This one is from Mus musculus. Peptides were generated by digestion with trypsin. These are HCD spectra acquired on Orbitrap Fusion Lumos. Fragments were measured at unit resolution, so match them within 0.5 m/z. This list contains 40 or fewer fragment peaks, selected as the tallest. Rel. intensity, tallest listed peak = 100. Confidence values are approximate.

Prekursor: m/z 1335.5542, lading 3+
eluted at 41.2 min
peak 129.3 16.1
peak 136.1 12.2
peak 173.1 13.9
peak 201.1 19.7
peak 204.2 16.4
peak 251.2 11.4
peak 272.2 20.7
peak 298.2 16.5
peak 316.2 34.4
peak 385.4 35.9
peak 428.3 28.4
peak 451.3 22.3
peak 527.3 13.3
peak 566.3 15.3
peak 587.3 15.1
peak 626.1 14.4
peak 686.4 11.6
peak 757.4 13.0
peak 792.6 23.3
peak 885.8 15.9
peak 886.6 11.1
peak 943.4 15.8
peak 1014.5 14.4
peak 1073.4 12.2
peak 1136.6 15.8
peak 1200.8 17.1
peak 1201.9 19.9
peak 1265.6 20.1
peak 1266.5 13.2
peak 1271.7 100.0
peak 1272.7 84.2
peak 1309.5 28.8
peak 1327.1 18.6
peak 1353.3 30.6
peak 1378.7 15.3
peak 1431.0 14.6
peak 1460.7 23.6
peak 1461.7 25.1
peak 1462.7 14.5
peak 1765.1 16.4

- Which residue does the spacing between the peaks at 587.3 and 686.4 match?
  Difference 99.1, in line with valine (V) (residue mass 99.1).

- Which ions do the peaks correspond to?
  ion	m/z
y2	272.2
y3	385.4
y5	587.3
y6	686.4
y7	757.4
y10	1014.5
y15^2	792.6
y17^2	885.8
y18^2	943.4
y21^2	1136.6
y22^2	1200.8
y23^2	1265.6
y24^2	1309.5
y27^2	1460.7
b2	201.1
b3	316.2
b5	566.3
b3-H2O	298.2
a2	173.1
a4	451.3
Imm-Y	136.1

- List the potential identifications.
  VTDYSSSSEESESSEEEEEDGESETHDGTVAVSDIPR, 99%

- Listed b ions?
  b2, b3 and b5.